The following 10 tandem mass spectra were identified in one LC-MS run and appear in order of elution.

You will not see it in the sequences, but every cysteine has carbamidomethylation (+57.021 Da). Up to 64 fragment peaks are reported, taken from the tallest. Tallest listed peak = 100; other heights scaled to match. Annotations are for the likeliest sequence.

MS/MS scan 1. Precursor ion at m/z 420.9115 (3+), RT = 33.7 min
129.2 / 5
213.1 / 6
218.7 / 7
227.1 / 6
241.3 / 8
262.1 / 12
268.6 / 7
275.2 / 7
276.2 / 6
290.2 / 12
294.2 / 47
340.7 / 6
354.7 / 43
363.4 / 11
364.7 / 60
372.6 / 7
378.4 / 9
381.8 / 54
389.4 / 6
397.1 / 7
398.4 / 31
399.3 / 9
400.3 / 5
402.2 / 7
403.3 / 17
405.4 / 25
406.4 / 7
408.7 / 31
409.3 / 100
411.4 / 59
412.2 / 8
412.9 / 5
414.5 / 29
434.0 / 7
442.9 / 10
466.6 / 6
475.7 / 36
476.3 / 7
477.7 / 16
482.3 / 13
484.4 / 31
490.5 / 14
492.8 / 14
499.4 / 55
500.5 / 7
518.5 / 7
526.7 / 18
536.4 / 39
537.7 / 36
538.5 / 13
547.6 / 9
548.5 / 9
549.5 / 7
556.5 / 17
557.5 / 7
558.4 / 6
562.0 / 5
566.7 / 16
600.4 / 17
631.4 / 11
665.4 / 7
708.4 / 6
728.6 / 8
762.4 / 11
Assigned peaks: 294.2 y2, 363.4 b6^2, 378.4 y9^3, 381.8 y6^2, 482.3 b4-17, 484.4 b8^2, 499.4 b4, 500.5 b4 isotope, 536.4 y4, 566.7 y9^2, 665.4 y5, 762.4 y6
Top candidate: KKLEPEIEFK
Chance of being right: 0.99
Cleavages seen: 5 of 9
Organism: Staphylococcus aureus

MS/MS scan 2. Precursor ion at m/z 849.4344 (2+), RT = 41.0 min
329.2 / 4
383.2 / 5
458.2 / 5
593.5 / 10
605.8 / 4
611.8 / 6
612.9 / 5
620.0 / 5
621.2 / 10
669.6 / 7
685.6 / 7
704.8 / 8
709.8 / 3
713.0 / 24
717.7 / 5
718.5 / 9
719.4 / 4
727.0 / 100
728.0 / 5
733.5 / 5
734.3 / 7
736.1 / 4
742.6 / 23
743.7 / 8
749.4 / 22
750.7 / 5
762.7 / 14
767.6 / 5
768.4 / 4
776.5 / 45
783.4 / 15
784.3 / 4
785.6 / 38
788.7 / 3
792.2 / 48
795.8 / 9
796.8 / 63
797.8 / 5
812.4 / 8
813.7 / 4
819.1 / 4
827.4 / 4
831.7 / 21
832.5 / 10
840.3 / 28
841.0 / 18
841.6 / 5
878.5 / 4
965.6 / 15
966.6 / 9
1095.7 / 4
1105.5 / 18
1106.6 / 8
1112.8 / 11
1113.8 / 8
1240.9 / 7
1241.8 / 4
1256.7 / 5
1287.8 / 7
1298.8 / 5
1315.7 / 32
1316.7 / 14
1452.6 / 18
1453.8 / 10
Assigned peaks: 329.2 b3, 383.2 y3, 458.2 b4, 593.5 y5, 621.2 y10^2, 685.6 y11^2, 727.0 b12^2, 742.6 y12^2, 749.4 y6, 776.5 b13^2, 792.2 y13^2, 840.3 precursor-18^2, 878.5 y7, 965.6 y8, 966.6 y8 isotope, 1095.7 y9-17, 1105.5 b9, 1106.6 b9 isotope, 1112.8 y9, 1113.8 y9 isotope, 1287.8 a11, 1298.8 b11-17, 1315.7 b11, 1316.7 b11 isotope, 1452.6 b12, 1453.8 b12 isotope
Top candidate: DVNEQFSERPIHVK
Chance of being right: 0.99
Cleavages seen: 12 of 13
Organism: Staphylococcus aureus

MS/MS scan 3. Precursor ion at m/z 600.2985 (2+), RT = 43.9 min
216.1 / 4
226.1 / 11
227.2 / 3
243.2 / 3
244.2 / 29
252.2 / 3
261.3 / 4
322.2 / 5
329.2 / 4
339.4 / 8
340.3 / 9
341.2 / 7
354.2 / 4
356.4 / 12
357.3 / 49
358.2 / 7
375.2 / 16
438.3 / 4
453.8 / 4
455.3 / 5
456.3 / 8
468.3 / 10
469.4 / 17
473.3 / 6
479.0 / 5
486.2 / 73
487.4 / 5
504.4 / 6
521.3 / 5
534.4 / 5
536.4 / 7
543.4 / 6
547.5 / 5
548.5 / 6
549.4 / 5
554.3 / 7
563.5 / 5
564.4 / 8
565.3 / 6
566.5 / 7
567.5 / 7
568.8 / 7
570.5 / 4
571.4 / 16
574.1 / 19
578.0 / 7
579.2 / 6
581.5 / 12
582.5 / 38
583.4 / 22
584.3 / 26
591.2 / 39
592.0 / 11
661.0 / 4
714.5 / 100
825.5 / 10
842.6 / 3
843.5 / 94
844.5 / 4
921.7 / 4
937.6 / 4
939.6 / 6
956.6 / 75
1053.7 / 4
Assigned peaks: 216.1 a2, 226.1 b2-18, 243.2 y2-18, 244.2 b2, 261.3 y2, 329.2 a3, 339.4 b3-18, 340.3 b3-17, 357.3 b3, 375.2 y3, 468.3 b4-18, 486.2 b4, 487.4 b4 isotope, 504.4 y4, 543.4 y9^2, 581.5 b5-18, 584.3 y5-17, 591.2 precursor-18^2, 714.5 y6, 825.5 b7 or y7-18, 843.5 y7, 844.5 y7 isotope, 956.6 y8, 1053.7 b9
Top candidate: NELELPENNK
Chance of being right: 0.99
Cleavages seen: 8 of 9
Organism: Staphylococcus aureus

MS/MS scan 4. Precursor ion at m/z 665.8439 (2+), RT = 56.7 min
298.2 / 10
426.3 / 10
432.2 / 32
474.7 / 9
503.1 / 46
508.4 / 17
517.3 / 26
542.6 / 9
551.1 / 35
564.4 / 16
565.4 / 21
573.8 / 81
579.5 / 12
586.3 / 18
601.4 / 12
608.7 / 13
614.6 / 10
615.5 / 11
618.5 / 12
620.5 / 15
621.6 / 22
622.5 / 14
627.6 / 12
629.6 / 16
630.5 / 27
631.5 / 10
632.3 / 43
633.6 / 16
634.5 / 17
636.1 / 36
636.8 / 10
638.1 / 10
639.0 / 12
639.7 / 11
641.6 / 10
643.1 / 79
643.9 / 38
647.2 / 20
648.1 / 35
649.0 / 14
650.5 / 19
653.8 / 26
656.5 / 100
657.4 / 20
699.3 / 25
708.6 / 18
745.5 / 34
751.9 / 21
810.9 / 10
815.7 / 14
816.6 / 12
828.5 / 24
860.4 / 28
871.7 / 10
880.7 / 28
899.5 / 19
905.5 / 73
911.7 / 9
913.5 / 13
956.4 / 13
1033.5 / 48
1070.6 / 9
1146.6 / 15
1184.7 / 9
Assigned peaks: 298.2 b3, 426.3 b4, 432.2 y4, 503.1 y5, 517.3 y9^2, 573.8 y10^2, 586.3 b5, 630.5 y11^2, 632.3 y6, 656.5 precursor-18^2, 699.3 b6, 745.5 y7, 828.5 b7, 899.5 b8, 905.5 y8, 956.4 b9, 1033.5 y9, 1070.6 b10, 1146.6 y10, 1184.7 b11
Top candidate: ALLQCIEAGNNK
Chance of being right: 0.99
Cleavages seen: 11 of 11
Organism: Staphylococcus aureus

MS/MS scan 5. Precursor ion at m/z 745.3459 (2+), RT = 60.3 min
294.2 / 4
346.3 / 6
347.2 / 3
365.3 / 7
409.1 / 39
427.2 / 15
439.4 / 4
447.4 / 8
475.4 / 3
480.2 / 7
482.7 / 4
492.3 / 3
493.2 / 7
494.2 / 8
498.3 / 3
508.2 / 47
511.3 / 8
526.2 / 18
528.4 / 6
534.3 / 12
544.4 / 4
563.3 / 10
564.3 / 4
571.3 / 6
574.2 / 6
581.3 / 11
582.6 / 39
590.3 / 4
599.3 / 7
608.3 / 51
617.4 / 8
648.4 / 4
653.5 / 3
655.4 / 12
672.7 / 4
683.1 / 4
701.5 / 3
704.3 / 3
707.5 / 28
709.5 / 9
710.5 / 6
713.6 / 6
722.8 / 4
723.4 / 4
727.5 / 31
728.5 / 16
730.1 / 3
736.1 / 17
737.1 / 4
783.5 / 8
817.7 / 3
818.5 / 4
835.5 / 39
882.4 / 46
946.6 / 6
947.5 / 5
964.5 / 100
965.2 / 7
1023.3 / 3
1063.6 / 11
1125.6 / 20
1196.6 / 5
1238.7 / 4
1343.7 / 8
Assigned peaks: 294.2 y2, 365.3 y3, 409.1 b4-18, 427.2 b4, 494.2 y4, 498.3 a5, 508.2 b5-18, 526.2 b5, 582.6 y10^2, 590.3 y5-18, 608.3 y5, 655.4 b6, 707.5 y6, 736.1 precursor-18^2, 783.5 b7, 835.5 y7, 882.4 b8, 964.5 y8, 1063.6 y9, 1125.6 b10, 1196.6 b11, 1343.7 b12
Top candidate: [Gln->pyro-Glu]-QDVTVEQVNEAM[Oxidation]K
Chance of being right: 0.99
Cleavages seen: 10 of 12

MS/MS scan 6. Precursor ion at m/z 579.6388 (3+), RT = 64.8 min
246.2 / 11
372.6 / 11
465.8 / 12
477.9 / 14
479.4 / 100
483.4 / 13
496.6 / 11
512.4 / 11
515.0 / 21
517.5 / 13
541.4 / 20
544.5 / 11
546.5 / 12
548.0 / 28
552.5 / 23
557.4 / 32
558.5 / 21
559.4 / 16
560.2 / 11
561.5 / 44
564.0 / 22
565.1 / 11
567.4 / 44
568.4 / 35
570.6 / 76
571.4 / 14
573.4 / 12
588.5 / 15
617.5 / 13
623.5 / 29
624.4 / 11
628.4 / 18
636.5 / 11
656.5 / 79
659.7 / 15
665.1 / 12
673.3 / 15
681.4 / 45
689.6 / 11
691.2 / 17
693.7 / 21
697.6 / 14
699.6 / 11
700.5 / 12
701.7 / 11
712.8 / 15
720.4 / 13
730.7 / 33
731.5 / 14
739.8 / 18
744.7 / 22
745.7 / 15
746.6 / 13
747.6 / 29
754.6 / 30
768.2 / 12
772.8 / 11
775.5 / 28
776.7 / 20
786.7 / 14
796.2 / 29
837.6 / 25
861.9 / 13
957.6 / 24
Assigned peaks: 246.2 y2, 479.4 b9^2, 483.4 y9^2, 636.5 b12^2, 665.1 b13^2, 673.3 b6, 681.4 y6, 720.4 y13^2, 796.2 b15^2, 837.6 y8, 957.6 b9
Top candidate: ALLNNM[Oxidation]VQGVSQGYVK
Chance of being right: 0.99
Cleavages seen: 10 of 15
Organism: Staphylococcus aureus

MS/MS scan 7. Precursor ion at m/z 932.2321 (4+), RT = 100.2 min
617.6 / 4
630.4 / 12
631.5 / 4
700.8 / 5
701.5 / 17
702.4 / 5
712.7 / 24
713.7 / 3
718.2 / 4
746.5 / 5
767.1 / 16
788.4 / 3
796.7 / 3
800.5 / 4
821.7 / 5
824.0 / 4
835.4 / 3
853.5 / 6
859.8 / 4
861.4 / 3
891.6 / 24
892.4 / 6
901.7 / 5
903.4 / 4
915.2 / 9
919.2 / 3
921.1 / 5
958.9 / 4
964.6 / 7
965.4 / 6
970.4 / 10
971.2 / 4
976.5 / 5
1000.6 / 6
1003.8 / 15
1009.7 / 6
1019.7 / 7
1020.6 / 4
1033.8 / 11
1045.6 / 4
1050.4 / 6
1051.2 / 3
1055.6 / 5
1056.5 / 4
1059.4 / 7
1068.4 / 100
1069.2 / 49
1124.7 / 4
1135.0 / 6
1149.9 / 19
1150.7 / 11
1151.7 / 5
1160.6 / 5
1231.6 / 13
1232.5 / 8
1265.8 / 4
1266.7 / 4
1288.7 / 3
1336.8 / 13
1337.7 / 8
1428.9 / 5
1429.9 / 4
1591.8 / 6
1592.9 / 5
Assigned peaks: 630.4 y6, 631.5 y6 isotope, 701.5 y7, 702.4 y7 isotope, 712.7 y21^3, 767.1 y22^3, 800.5 y8, 853.5 b7, 891.6 y25^3, 901.7 y9, 970.4 y10-18 or b26-18^3, 1019.7 y20^2, 1055.6 b9, 1056.5 b9 isotope, 1068.4 y21^2, 1149.9 y22^2, 1265.8 b11, 1266.7 b11 isotope, 1591.8 b13, 1592.9 b13 isotope
Top candidate: AKETFYITTPIYYPSGNLHIGHAYSTVAGDVIAR
Chance of being right: 0.90
Cleavages seen: 10 of 33
Organism: Staphylococcus aureus

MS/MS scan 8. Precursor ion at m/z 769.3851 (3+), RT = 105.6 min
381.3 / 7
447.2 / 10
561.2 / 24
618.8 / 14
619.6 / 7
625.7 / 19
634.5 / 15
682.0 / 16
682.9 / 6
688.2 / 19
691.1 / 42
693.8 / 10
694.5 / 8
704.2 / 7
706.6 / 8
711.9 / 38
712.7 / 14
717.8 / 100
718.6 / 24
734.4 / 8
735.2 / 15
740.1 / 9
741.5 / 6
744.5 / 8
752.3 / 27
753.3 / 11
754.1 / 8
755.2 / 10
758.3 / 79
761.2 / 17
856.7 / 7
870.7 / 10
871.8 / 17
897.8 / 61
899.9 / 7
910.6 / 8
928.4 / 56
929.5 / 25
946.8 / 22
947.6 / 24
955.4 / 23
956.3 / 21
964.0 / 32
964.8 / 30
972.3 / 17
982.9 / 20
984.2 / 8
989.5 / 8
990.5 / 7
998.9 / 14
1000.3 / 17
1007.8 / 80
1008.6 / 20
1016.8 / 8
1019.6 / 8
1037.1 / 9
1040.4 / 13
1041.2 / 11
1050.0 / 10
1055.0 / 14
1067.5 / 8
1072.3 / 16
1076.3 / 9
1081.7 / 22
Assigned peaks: 717.8 y18^3, 740.1 y12^2, 870.7 y14^2, 928.4 y15^2, 989.5 y8-18
Top candidate: GVHSADFNKDDIDRLLESFK
Chance of being right: 0.90
Cleavages seen: 4 of 19
Organism: Staphylococcus aureus

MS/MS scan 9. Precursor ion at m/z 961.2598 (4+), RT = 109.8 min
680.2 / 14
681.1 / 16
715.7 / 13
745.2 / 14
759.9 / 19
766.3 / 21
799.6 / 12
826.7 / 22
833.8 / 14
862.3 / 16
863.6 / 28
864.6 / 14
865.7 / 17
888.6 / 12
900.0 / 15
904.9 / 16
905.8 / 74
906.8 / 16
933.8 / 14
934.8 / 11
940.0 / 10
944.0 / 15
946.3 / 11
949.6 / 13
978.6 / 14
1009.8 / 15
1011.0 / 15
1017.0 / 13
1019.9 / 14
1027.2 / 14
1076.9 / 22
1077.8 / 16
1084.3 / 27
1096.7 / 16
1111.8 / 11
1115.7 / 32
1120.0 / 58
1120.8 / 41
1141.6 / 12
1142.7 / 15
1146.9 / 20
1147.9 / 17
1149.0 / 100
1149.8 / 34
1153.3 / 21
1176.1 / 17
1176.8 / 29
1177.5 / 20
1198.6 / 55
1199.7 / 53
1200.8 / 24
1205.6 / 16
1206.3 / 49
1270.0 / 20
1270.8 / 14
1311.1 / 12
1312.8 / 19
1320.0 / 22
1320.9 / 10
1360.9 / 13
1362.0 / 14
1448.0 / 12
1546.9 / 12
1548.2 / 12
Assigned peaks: 681.1 y12^2, 905.8 y16^2, 1017.0 b20^2, 1115.7 y31^3, 1120.0 y20^2, 1149.0 y21^2, 1177.5 b23^2, 1198.6 y22^2, 1360.9 y12, 1362.0 y12 isotope, 1546.9 b15
Top candidate: NLSAIGLNHLITEAVGSDQVSAYKPNPEGIHTIVQR
Chance of being right: 0.99
Cleavages seen: 7 of 35
Organism: Staphylococcus aureus

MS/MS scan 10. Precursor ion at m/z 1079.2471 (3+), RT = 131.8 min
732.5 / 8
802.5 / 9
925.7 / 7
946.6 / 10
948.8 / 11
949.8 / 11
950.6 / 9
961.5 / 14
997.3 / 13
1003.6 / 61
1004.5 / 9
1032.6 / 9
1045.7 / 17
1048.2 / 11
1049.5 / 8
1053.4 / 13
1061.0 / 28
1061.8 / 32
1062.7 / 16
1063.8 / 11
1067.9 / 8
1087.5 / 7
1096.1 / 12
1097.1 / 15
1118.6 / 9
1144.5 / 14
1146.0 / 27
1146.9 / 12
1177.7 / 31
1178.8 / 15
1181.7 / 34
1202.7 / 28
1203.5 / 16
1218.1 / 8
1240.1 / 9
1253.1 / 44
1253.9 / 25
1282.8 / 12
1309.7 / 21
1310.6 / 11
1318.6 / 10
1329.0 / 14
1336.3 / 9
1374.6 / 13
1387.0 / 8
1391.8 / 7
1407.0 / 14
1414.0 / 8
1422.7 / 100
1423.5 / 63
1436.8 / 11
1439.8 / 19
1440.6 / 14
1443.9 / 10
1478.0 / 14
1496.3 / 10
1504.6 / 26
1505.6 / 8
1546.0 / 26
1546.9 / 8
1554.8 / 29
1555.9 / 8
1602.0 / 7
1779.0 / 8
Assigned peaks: 732.5 b6, 802.5 y8, 925.7 y18^2, 946.6 b8, 948.8 y28^3, 1045.7 b9, 1061.0 y21^2, 1096.1 y22^2, 1144.5 b22^2, 1146.0 y23^2, 1177.7 y11, 1178.8 y11 isotope, 1218.1 b23^2, 1253.1 y25^2, 1387.0 b13, 1407.0 y13, 1422.7 y28^2, 1478.0 y14, 1779.0 y17
Top candidate: KTYPEITLVAGNVATAEATKDLFEAGADIVK
Chance of being right: 0.90
Cleavages seen: 12 of 30
Organism: Staphylococcus aureus

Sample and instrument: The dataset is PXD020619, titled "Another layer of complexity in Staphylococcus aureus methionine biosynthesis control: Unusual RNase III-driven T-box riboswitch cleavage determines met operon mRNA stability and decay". organism=Staphylococcus aureus subsp. aureus str. Newman. Experimental condition: strain: Newman; material: cells; medium: chemically defined medium without methionine; treatment: methionine addition after methionine deprivation; dose: 10 mM methionine; time: 60 min after methionine addition; method: Orbitrap Elite, label-free. The enzyme used for digestion was trypsin. Ions fragmented via CID. Fragment m/z values are accurate only to about 0.5.